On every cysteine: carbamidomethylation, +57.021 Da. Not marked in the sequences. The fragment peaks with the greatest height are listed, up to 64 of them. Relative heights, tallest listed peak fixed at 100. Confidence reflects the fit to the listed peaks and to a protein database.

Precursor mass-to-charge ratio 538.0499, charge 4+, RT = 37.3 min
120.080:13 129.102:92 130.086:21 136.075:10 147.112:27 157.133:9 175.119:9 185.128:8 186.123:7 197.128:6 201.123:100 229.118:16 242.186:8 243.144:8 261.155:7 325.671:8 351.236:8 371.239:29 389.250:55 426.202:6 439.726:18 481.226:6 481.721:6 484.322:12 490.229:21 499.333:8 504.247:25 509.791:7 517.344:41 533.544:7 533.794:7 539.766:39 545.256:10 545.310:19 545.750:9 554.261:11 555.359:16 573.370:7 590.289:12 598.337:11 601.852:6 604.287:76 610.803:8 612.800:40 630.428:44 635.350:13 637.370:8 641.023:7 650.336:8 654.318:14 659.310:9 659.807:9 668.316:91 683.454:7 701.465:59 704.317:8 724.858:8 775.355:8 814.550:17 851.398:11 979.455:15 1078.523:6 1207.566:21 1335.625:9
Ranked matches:
  DLQHRLDEAEQIALKGGKK [50%]
  DLQHRLDEAEQLALKGGKK [50%]
Mass alone cannot separate the I and L versions.
Neutral mass: 2148.170 Da
Interpreted peaks, assuming the first: {"147.112": "y1", "389.250": "y4", "517.344": "y5", "630.428": "y6", "701.465": "y7", "351.236": "y7++", "814.550": "y8", "598.337": "y16+++", "641.023": "y17+++", "229.118": "b2", "650.336": "b5", "325.671": "b5++", "439.726": "b7++", "504.247": "b8++", "1078.523": "b9", "539.766": "b9++", "1207.566": "b10", "604.287": "b10++", "1335.625": "b11", "668.316": "b11++", "724.858": "b12++", "129.102": "y1-H2O", "130.086": "y1-NH3", "371.239": "y4-H2O", "659.310": "b11-H2O++", "659.807": "b11-NH3++", "201.123": "a2", "533.544": "precursor-H2O++++", "533.794": "precursor-NH3++++", "157.133": "int. IA-CO", "185.128": "int. IA", "186.123": "int. KG", "242.186": "int. LK", "243.144": "int. KGG"}

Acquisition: Origin (species): Homo sapiens. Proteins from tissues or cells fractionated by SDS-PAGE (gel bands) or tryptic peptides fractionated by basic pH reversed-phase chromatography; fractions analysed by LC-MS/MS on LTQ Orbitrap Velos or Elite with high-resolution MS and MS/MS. Sample details: clinical group: histologically normal; time: fetal; material: heart; extract: basic reversed-phase peptide fractionation; method: basic reversed-phase fractionation, LTQ Orbitrap Elite; fraction: 17. The peptides come from proteins digested with trypsin. Fragmentation by HCD.